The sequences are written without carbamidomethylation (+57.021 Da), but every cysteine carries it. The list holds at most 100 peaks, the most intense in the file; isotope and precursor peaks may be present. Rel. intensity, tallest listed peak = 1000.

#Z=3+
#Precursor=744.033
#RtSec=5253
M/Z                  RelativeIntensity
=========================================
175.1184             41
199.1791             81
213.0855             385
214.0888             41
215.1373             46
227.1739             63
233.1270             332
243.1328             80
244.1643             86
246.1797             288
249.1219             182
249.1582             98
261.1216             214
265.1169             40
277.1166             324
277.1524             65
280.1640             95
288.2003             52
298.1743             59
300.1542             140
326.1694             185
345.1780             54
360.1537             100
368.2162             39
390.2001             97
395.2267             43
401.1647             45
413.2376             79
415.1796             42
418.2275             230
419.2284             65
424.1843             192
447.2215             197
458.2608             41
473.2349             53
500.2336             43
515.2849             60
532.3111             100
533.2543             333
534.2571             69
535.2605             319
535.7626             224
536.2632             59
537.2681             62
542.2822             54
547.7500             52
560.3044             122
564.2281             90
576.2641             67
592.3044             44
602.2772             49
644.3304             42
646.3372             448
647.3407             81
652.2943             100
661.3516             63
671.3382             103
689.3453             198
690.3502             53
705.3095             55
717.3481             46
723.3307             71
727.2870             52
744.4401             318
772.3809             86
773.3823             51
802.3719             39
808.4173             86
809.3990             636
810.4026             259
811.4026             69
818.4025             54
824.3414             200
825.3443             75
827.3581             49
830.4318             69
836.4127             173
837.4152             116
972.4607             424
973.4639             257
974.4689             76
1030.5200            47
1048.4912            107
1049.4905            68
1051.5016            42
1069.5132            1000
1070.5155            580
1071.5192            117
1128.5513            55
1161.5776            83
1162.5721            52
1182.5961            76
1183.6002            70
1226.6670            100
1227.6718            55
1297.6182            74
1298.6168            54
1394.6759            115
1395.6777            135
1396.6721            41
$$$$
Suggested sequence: FELGLEFPN(+0.98)LPYYIDGDVK - confident, 99%
Chemical formula: C107H152N20O32
Bond coverage: 15 of 18
Protein's organism: Schistosoma japonicum
Neutral mass: 2229.077 Da
Order not shown by the fragments: F1-E2, G16-D17, V18-K19
Ion assignments: 213.09 [int. PN(+0.98)]; 214.09 [int. PN(+0.98) M+1]; 215.14 [int. EL-CO]; 233.13 [int. PY-CO]; 243.13 [int. EL]; 246.18 [y2+]; 249.12 [a2+]; 249.16 [int. YI-CO]; 261.12 [int. PY]; 277.12 [b2+]; 277.15 [int. YI]; 300.15 [int. ELG]; 326.17 [int. PN(+0.98)L]; 360.15 [int. FPN(+0.98)]; 390.20 [b3+]; 401.16 [int. IDGD]; 413.24 [int. ELGL]; 418.23 [y4+]; 419.23 [a4+]; 424.18 [int. PYY]; 447.22 [b4+]; 473.23 [int. FPN(+0.98)L]; 532.31 [a5+]; 533.25 [y5+]; 534.26 [y5+ M+1]; 535.26 [y9++]; 535.76 [y9++ M+1]; 536.26 [y9++ M+2]; 537.27 [int. LPYY]; 560.30 [b5+]; 646.34 [y6+]; 647.34 [y6+ M+1]; 652.29 [int. PYYID]; 661.35 [a6+]; 671.34 [b6-H2O+]; 689.35 [b6+]; 690.35 [b6+ M+1]; 808.42 [a7+]; 809.40 [y7+]; 810.40 [y7+ M+1]; 811.40 [y7+ M+2]; 818.40 [b7-H2O+]; 836.41 [b7+]; 837.42 [b7+ M+1]; 972.46 [y8+]; 973.46 [y8+ M+1]; 974.47 [y8+ M+2]; 1048.49 [b9+]; 1049.49 [b9+ M+1]; 1051.50 [y9-H2O+]; 1069.51 [y9+]; 1070.52 [y9+ M+1]; 1071.52 [y9+ M+2]; 1161.58 [b10+]; 1162.57 [b10+ M+1]; 1182.60 [y10+]; 1183.60 [y10+ M+1]; 1297.62 [y11+]; 1298.62 [y11+ M+1]; 1394.68 [y12+]; 1395.68 [y12+ M+1]; 1396.67 [y12+ M+2]

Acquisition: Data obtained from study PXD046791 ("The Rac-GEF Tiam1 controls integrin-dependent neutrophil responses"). The analysed material came from Mus musculus. Sample details: material: neutrophils; treatment: fMLP; bait GST-Rac1-G15A; extract: GST-Rac1-G15A pull-down, high-pH reversed-phase fractions. Digested with trypsin. Acquired on Orbitrap Fusion Lumos with HCD.